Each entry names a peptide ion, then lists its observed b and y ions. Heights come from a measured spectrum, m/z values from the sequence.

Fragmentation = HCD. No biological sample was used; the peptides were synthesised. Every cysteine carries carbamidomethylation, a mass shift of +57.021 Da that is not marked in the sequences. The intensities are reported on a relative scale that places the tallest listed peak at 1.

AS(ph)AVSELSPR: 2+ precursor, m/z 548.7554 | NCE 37
175.119[0.070] "y1"
239.043[0.020] "b2"
272.172[0.080] "y2"
359.204[0.130] "y3"
472.288[0.250] "y4"
601.330[0.190] "y5"
688.362[1.000] "y6"
787.431[0.210] "y7"
858.468[0.050] "y8"

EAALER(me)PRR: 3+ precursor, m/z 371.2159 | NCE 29
175.119[0.520] "y1"
201.087[0.100] "b2"
214.640[0.130] "y3^2+"
272.124[0.010] "b3"
299.698[0.280] "y4^2+"
364.220[0.270] "y5^2+"
420.762[0.410] "y6^2+"
428.273[0.210] "y3"
456.280[1.000] "y7^2+"
469.264[0.350] "b8^2+"
491.799[0.570] "y8^2+"

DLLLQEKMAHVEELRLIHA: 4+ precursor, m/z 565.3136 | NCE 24
229.118[0.375] "b2"
342.202[0.125] "b3"
361.737[0.125] "y6^2+"
559.303[0.125] "y14^3+"
601.989[0.125] "y15^3+"
639.684[0.750] "y16^3+"
640.352[0.375] "b16^3+"
677.379[1.000] "y17^3+"
678.047[0.625] "b17^3+"
768.890[0.125] "b13^2+"